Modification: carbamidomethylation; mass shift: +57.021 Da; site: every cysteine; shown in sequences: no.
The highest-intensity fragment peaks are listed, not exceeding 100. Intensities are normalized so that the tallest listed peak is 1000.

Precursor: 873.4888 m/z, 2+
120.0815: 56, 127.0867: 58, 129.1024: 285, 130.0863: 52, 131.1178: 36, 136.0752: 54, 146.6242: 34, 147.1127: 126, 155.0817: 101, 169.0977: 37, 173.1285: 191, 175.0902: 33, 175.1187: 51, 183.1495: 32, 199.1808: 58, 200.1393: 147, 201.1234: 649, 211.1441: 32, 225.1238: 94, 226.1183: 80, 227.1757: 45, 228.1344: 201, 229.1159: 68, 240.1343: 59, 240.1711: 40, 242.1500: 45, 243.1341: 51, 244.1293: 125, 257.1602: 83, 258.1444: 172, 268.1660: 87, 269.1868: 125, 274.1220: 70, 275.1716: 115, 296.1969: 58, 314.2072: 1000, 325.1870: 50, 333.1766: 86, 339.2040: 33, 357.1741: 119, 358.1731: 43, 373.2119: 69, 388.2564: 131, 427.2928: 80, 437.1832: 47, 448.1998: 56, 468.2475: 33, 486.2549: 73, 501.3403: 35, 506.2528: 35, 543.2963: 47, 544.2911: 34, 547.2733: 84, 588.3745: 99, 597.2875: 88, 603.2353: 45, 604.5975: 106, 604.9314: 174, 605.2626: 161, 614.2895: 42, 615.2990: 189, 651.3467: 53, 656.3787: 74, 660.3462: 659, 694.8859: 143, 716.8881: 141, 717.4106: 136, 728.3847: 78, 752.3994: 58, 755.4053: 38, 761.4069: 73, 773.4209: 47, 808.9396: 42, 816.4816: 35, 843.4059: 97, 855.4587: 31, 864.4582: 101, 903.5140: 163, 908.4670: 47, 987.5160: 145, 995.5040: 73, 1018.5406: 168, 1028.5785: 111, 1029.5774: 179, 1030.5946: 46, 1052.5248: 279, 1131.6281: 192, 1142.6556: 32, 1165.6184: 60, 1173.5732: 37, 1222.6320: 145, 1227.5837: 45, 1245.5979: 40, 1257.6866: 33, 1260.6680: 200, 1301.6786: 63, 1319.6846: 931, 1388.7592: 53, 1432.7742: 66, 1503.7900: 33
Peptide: SLILPGIGSFTIVDGEK
Match confidence: 98%
Modifications: none
Molecular formula: C80H132N18O25
Theoretical neutral mass: 1744.9611 Da
Error: +1.1 ppm
Matched intensity: 48%
Protein match: NEDD8-activating enzyme E1 regulatory subunit (PSYICH_LOCUS3775, A0A9P0CMS0)
Protein positions: 53-69
Measured neutral mass: 1744.963 Da
Stretches of unproven order: S1-L2, T11-I12, G15-E16
Labelled peaks: y1 at 147.1127; y3 at 333.1766; y4 at 448.1998; y5 at 547.2733; y7 at 761.4069; y8 at 908.4670; y9 at 995.5040; y10 at 1052.5248; y11 at 1165.6184; y12 at 1222.6320; y13 at 1319.6846; y14 at 1432.7742; y14++ at 716.8881; b2 at 201.1234; b3 at 314.2072; b4 at 427.2928; y1-H2O at 129.1024; y1-NH3 at 130.0863; y2-H2O at 258.1444; y13-H2O at 1301.6786; y13-H2O++ at 651.3467; b3-H2O at 296.1969; a2 at 173.1285; internal-PG-CO at 127.0867; internal-PG at 155.0817; internal-LP-CO at 183.1495; internal-LI-CO at 199.1808; internal-LP at 211.1441; internal-LI at 227.1757; internal-GIG at 228.1344; internal-LPG at 268.1660; internal-PGIG at 325.1870; imm. F at 120.0815

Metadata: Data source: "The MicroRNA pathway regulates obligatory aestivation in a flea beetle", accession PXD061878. Derived from Psylliodes chrysocephalus. Conditions of this sample: material: whole body, adult females (pool of 4). The protease here was trypsin. Peptides were fragmented with HCD and the spectra were recorded on Q Exactive.